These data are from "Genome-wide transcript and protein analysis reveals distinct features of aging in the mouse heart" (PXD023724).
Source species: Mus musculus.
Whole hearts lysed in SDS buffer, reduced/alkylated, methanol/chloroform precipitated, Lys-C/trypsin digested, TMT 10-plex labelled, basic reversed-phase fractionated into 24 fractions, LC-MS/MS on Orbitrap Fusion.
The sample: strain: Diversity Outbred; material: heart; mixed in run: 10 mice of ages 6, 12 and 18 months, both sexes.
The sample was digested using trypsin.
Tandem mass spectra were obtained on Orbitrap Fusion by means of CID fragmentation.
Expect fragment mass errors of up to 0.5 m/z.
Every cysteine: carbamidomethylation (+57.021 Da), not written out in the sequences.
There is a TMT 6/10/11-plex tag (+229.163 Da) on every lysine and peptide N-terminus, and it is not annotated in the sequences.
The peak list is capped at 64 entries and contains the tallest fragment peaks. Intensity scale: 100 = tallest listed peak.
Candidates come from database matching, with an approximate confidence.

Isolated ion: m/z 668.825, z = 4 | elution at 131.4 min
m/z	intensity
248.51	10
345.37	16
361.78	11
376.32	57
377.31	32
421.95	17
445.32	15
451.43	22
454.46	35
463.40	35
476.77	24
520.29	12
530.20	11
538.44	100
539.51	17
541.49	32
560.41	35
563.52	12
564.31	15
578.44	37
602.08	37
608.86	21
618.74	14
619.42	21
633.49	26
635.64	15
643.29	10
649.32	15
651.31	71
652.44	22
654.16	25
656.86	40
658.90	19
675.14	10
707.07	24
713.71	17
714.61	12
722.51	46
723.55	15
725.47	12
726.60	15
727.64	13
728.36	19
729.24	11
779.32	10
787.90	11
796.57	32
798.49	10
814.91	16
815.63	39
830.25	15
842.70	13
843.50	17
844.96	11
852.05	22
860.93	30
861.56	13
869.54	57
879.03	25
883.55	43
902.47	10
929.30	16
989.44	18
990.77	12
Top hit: DQSPASHEIATNLGDFAISLYR, carrying a calcium ion in place of two protons (+37.947 Da) at an undetermined site
Confidence in the match: very likely, 90%
Observed mass: 2671.271 Da
Annotation:
248.51	10	unassigned
345.37	16	b1+
361.78	11	unassigned
376.32	57	unassigned
377.31	32	unassigned
421.95	17	unassigned
445.32	15	a2+
451.43	22	y3+
454.46	35	unassigned
463.40	35	unassigned
476.77	24	unassigned
520.29	12	unassigned
530.20	11	unassigned
538.44	100	y4+
539.51	17	y4+ iso1
541.49	32	b8++
560.41	35	b3+
563.52	12	unassigned
564.31	15	unassigned
578.44	37	unassigned
602.08	37	unassigned
608.86	21	unassigned
618.74	14	unassigned
619.42	21	unassigned
633.49	26	b10++ or y5-H2O+
635.64	15	unassigned
643.29	10	unassigned
649.32	15	unassigned
651.31	71	y5+
652.44	22	y5+ iso1
654.16	25	y11++
656.86	40	unassigned
658.90	19	unassigned
675.14	10	unassigned
707.07	24	unassigned
713.71	17	unassigned
714.61	12	unassigned
722.51	46	y6+
723.55	15	y6+ iso1
725.47	12	unassigned
726.60	15	unassigned
727.64	13	unassigned
728.36	19	unassigned
729.24	11	unassigned
779.32	10	unassigned
787.90	11	unassigned
796.57	32	y14++
798.49	10	b6-NH3+
814.91	16	unassigned
815.63	39	b6+
830.25	15	unassigned
842.70	13	unassigned
843.50	17	unassigned
844.96	11	unassigned
852.05	22	unassigned
860.93	30	y15++
861.56	13	unassigned
869.54	57	y7+
879.03	25	unassigned
883.55	43	unassigned
902.47	10	b15++
929.30	16	unassigned
989.44	18	unassigned
990.77	12	unassigned